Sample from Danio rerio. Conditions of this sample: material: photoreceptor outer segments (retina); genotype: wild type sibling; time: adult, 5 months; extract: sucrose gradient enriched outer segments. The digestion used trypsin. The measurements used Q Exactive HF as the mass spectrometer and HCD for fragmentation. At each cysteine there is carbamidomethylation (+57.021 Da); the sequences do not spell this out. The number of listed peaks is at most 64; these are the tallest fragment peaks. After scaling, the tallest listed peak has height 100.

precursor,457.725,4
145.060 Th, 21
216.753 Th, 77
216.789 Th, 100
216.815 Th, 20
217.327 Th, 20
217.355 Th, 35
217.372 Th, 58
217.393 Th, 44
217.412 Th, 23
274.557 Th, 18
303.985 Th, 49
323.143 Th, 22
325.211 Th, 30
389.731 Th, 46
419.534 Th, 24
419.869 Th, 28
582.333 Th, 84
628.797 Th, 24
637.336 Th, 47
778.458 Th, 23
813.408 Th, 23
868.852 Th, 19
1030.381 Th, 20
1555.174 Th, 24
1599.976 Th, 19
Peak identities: 582.33 y6, 389.73 y8²⁺, 778.46 y8, 145.06 b2
Potential peptides:
- SGVYQHM[Oxidation]SGSPVGGHAIK (uncertain)